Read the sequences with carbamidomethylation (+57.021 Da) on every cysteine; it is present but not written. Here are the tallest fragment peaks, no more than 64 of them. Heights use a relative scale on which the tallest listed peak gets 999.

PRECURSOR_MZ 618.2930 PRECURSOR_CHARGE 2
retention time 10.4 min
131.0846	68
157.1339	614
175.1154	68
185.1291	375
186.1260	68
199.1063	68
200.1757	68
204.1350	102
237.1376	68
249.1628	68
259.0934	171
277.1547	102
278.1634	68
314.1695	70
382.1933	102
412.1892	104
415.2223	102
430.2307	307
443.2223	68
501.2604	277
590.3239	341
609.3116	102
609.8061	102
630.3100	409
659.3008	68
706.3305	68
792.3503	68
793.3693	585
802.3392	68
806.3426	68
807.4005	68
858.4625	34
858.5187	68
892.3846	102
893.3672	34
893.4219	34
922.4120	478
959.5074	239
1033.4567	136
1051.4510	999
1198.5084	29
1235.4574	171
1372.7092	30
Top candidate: AIEEYEAPEGK
Certainty: very high, 99%
Mods: none | Monoisotopic mass: 1234.5717 Da | Error: -0.2 ppm | Intensity explained: 64% | Measured neutral mass: 1234.571 Da | Order not fixed by the main ion series: A1-I2, P8-E9, G10-K11
Fragment matches:
131.0846	68 (?)
157.1339	614 (a2)
175.1154	68 (?)
185.1291	375 (b2)
186.1260	68 (?)
199.1063	68 (?)
200.1757	68 (?)
204.1350	102 (y2)
237.1376	68 (?)
249.1628	68 (?)
259.0934	171 (internal-EE)
277.1547	102 (?)
278.1634	68 (?)
314.1695	70 (b3)
382.1933	102 (?)
412.1892	104 (?)
415.2223	102 (?)
430.2307	307 (y4)
443.2223	68 (b4)
501.2604	277 (y5)
590.3239	341 (?)
609.3116	102 (?)
609.8061	102 (?)
630.3100	409 (y6)
659.3008	68 (?)
706.3305	68 (?)
792.3503	68 (?)
793.3693	585 (y7)
802.3392	68 (?)
806.3426	68 (b7)
807.4005	68 (?)
858.4625	34 (?)
858.5187	68 (?)
892.3846	102 (?)
893.3672	34 (?)
893.4219	34 (?)
922.4120	478 (y8)
959.5074	239 (?)
1033.4567	136 (y9-H2O)
1051.4510	999 (y9)
1198.5084	29 (?)
1235.4574	171 (?)
1372.7092	30 (?)

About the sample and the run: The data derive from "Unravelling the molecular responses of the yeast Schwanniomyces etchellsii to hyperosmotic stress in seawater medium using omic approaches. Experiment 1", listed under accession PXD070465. Sample details: organism: Schwanniomyces etchellsii; strain: CECT 11406; material: yeast cells. Protein digestion was performed with trypsin. Measurements were performed with TripleTOF 6600+ as the instrument.